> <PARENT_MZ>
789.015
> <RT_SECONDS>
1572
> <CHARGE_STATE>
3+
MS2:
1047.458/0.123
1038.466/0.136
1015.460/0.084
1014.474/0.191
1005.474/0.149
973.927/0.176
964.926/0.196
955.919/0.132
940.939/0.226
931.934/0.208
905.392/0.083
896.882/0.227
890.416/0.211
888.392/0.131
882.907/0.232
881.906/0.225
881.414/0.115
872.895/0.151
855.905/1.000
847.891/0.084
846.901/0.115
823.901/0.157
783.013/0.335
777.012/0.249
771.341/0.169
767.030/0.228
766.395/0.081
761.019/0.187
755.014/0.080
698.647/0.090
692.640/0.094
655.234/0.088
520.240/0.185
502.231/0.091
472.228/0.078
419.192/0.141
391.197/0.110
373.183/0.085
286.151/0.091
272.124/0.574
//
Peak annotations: 973.93 (y16^2) | 1047.46 (y17^2 +F) | 698.65 (y17^3) | 272.12 (b3 +GDV) | 419.19 (b4 +F) | 520.24 (b5 +T) | 964.93 (y16-H2O^2) | 1038.47 (y17-H2O^2) | 502.23 (b5-H2O) | 391.20 (a4) | 783.01 (precursor-H2O^3)
Rank 1: GDVFTC(+47.98)SVMHEALHNHYTQK (unlikely, 30%)
Measured neutral mass: 2364.023 Da

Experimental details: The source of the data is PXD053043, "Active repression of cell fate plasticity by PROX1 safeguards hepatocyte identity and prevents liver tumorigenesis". The sample material stems from Mus musculus. Sample conditions: strain: C57BL/6N; extract: nuclear lysate immunoprecipitation. Proteolysis: trypsin. Mass spectrometer Orbitrap Exploris 480, fragmentation HCD.